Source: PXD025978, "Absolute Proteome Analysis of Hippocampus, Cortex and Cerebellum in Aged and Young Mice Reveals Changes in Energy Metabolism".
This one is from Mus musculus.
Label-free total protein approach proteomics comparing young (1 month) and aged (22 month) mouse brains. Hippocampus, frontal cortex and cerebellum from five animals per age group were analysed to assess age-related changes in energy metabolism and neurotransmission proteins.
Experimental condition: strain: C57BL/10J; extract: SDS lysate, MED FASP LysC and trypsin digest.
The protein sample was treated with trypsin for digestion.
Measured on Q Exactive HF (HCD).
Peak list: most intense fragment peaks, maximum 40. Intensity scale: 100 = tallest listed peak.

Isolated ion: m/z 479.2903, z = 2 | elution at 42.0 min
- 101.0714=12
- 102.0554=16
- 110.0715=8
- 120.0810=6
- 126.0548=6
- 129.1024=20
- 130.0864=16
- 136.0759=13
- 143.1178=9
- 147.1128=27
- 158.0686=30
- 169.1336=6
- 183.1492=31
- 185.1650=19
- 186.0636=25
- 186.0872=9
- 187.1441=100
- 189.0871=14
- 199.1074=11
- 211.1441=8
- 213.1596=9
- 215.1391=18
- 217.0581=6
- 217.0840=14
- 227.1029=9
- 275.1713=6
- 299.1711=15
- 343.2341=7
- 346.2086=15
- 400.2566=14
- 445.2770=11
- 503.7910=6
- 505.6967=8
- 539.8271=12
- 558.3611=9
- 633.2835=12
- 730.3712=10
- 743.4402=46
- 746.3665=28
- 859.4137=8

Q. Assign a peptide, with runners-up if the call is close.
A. TLGQIVAQK
Estimated probability: 0.99
Competing matches: none

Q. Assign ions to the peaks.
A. 187.1441: a2 | 743.4402: y7 | 147.1128: y1 | 129.1024: y1-H2O | 215.1391: b2 | 130.0864: y1-NH3 | 346.2086: y3 | 299.1711: LGQ internal | 101.0714: imm(Q) | 445.2770: y4 | 558.3611: y5 | 275.1713: y2

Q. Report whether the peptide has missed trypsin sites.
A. No missed sites.

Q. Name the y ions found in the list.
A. y1, y2, y3, y4, y5 and y7.